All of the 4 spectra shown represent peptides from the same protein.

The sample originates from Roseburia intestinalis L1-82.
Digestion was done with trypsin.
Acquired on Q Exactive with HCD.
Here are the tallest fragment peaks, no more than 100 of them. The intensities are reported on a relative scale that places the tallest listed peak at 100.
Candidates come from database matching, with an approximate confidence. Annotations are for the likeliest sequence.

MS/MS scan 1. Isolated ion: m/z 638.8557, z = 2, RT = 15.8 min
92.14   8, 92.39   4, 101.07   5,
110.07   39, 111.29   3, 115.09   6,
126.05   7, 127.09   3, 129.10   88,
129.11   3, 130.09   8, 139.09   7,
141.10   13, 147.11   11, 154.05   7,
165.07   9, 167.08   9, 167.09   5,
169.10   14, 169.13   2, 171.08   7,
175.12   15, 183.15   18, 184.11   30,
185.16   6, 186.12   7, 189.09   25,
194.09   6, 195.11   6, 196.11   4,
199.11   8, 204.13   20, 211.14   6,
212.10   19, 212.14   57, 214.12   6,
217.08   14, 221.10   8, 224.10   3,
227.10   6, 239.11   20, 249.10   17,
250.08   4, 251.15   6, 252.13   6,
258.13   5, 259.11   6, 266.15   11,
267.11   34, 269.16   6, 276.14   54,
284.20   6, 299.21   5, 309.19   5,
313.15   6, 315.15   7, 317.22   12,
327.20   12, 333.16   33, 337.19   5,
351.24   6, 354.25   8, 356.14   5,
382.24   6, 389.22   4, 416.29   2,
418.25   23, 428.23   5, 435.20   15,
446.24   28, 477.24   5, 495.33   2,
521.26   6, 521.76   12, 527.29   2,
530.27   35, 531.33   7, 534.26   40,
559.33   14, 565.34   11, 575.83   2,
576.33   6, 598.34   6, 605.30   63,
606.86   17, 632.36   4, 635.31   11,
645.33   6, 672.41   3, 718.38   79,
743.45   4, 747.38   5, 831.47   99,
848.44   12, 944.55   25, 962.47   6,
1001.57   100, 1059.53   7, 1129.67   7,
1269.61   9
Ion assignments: 175.12 y1; 477.24 y5; 534.26 y6; 605.30 y7; 718.38 y8; 831.47 y9; 944.55 y10; 1001.57 y11; 1129.67 y12; 565.34 y12²⁺; 276.14 b2; 333.16 b3; 446.24 b4; 559.33 b5; 672.41 b6; 743.45 b7; 212.14 b2-CH4SO; 258.13 b2-H2O; 259.11 b2-NH3; 269.16 b3-CH4SO; 315.15 b3-H2O; 382.24 b4-CH4SO; 428.23 b4-H2O; 495.33 b5-CH4SO; 418.25 a4; 531.33 a5; 606.86 precursor-CH4SO²⁺; 186.12 int. KG; 284.20 int. GII; 299.21 int. KGI
Call: M(ox)KGIILAGGSGTR [99%]
Likely also present: SEPNTDSEVLGK, charge 2, m/z 638.31; its peaks: 147.11 y1; 204.13 y2; 217.08 b2; 317.22 y3; 416.29 y4; 632.36 y6; 747.38 y7; 848.44 y8; 962.47 y9; 1059.53 y10

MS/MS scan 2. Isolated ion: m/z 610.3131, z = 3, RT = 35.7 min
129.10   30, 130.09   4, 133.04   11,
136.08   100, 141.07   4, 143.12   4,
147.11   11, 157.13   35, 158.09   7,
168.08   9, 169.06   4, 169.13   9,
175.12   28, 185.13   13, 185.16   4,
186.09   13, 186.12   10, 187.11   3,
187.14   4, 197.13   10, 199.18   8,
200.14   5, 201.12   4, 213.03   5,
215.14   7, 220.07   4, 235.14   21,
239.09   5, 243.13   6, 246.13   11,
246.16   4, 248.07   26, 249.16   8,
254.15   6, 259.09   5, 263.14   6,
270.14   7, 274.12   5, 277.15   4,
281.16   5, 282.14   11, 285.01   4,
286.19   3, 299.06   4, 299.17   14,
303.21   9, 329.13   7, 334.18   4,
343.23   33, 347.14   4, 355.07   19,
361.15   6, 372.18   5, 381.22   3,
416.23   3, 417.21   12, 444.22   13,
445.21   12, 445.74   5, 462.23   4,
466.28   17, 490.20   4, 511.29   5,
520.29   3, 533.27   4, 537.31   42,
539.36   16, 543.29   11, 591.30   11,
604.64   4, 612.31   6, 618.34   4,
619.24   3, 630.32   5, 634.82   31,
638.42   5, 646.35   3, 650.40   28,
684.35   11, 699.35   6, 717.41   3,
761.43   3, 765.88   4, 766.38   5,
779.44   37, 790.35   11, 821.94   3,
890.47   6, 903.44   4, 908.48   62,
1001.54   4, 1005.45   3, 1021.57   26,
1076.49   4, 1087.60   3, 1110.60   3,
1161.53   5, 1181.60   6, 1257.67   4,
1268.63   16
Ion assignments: 175.12 y1; 303.21 y2; 466.28 y3; 537.31 y4; 650.40 y5; 779.44 y6; 908.48 y7; 1021.57 y8; 511.29 y8²⁺; 1181.60 y9; 591.30 y9²⁺; 1268.63 y10; 634.82 y10²⁺; 684.35 y11²⁺; 765.88 y12²⁺; 186.09 b2; 299.17 b3; 462.23 b4; 286.19 y2-NH3; 520.29 y4-NH3; 761.43 y6-H2O; 381.22 y6-H2O²⁺; 890.47 y7-H2O; 445.74 y7-H2O²⁺; 168.08 b2-H2O; 169.06 b2-NH3; 281.16 b3-H2O; 282.14 b3-NH3; 444.22 b4-H2O; 445.21 b4-NH3; 543.29 b5-H2O; 630.32 b6-H2O; 790.35 b7-H2O; 903.44 b8-H2O; 1161.53 b10-H2O; 158.09 a2; 187.11 int. VS; 215.14 int. IE-CO; 220.07 int. SC(cam)-CO; 235.14 int. YV-CO; 243.13 int. IE; 246.13 int. C(cam)I-CO; 248.07 int. SC(cam); 249.16 int. LY-CO; 259.09 int. EE; 263.14 int. YV; 274.12 int. C(cam)I; 277.15 int. LY; 329.13 int. VSC(cam)-H2O; 334.18 int. GLY; 347.14 int. VSC(cam); 361.15 int. SC(cam)I; 372.18 int. IEE; 490.20 int. SC(cam)IE; 133.04 imm C(cam); 136.08 imm Y; 766.38 y12²⁺ 13C
Call: QGLYVSC(cam)IEEIAYKR [99%]
Likely also present: AIAEGKFDDEIVPVPVK, charge 3, m/z 609.67; its peaks: 147.11 y1; 185.13 b2; 343.23 y3; 539.36 y5; 638.42 y6; 1076.49 b10; 1110.60 y10; 1257.67 y11

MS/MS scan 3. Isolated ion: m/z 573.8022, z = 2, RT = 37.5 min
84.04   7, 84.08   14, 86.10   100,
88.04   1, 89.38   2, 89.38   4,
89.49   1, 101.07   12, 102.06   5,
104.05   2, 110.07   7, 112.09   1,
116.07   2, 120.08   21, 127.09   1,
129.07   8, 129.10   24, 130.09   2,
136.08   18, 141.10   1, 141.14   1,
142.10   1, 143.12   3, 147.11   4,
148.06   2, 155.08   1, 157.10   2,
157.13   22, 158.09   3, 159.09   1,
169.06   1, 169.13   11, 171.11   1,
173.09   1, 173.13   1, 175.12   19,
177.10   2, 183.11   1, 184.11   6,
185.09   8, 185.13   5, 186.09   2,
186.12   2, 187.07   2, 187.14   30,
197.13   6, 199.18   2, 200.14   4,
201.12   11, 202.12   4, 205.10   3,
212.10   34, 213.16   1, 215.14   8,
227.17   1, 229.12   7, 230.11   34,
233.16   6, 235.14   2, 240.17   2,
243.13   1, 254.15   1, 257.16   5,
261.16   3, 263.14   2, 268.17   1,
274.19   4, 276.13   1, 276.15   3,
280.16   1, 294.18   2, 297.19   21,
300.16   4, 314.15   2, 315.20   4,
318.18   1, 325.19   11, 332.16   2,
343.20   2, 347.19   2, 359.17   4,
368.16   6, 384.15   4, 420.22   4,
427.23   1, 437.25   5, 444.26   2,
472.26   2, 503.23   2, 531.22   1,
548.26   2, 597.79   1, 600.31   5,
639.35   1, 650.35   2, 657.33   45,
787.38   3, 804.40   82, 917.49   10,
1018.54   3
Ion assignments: 175.12 y1; 274.19 y2; 437.25 y3; 600.31 y4; 657.33 y5; 804.40 y6; 917.49 y7; 1018.54 y8; 129.07 b2; 230.11 b3; 343.20 b4; 158.09 y1-NH3; 257.16 y2-NH3; 420.22 y3-NH3; 787.38 y6-NH3; 212.10 b3-H2O; 325.19 b4-H2O; 472.26 b5-H2O; 101.07 a2; 202.12 a3; 315.20 a4; 155.08 int. AT-H2O; 173.09 int. AT; 177.10 int. FG-CO; 187.14 int. TI-CO; 197.13 int. TI-H2O; 205.10 int. FG; 215.14 int. TI; 233.16 int. IF-CO; 235.14 int. YV-CO; 261.16 int. IF; 263.14 int. YV; 318.18 int. IFG; 368.16 int. FGY; 384.15 int. GYY; 531.22 int. FGYY; 86.10 imm L/I; 112.09 imm R-NH3; 120.08 imm F; 136.08 imm Y
Call: GATIFGYYVR [99%]

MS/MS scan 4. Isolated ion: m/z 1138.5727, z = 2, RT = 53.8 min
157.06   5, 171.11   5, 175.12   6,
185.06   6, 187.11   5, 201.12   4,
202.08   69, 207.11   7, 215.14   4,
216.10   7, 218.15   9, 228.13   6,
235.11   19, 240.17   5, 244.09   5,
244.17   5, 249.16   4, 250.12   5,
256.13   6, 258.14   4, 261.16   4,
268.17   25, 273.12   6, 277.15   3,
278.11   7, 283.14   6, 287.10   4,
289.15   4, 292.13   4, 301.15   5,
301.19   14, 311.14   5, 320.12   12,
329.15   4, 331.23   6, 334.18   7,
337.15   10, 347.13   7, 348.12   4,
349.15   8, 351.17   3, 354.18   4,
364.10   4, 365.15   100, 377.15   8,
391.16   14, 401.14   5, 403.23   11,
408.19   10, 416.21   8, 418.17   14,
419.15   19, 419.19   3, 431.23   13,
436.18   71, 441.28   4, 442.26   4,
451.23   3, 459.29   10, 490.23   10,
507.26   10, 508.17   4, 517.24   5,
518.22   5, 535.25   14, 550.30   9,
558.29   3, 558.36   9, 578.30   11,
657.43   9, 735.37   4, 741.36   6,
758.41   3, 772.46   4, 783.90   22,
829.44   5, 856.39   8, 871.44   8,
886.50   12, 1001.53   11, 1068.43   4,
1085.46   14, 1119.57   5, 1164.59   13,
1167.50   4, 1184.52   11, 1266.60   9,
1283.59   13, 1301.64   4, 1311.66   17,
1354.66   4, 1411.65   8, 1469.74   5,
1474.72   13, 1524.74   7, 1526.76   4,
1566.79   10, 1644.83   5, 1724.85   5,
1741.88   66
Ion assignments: 218.15 y2; 331.23 y3; 459.29 y4; 558.36 y5; 657.43 y6; 772.46 y7; 886.50 y8; 1001.53 y9; 1164.59 y10; 1311.66 y11; 1474.72 y12; 1644.83 y14; 1741.88 y15; 871.44 y15²⁺; 202.08 b2; 365.15 b3; 436.18 b4; 535.25 b5; 201.12 y2-NH3; 441.28 y4-H2O; 442.26 y4-NH3; 1724.85 y15-NH3; 185.06 b2-NH3; 347.13 b3-H2O; 348.12 b3-NH3; 418.17 b4-H2O; 419.15 b4-NH3; 517.24 b5-H2O; 518.22 b5-NH3; 337.15 a3; 408.19 a4; 507.26 a5; 171.11 int. AV; 207.11 int. YA-CO; 228.13 int. VQ; 235.11 int. YA; 249.16 int. LY-CO; 250.12 int. NY-CO; 268.17 int. AVP; 277.15 int. LY; 278.11 int. NY; 283.14 int. YF-CO; 311.14 int. YF; 329.15 int. NDV; 334.18 int. YAV; 349.15 int. NYA; 431.23 int. YAVP; 508.17 int. YDND; 578.30 int. PGLYF; 741.36 int. PGLYFY
Call: SNYAVPGLYFYDNDVVQIAK [99%]

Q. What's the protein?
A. Glucose-1-phosphate thymidylyltransferase (rfbA, C7G9J9).

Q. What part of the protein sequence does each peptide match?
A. MKGIILAGGSGTR (1-13), GATIFGYYVR (132-141), SNYAVPGLYFYDNDVVQIAK (169-188), QGLYVSCIEEIAYKR (247-261).

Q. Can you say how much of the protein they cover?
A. 20% (58 of 292 residues).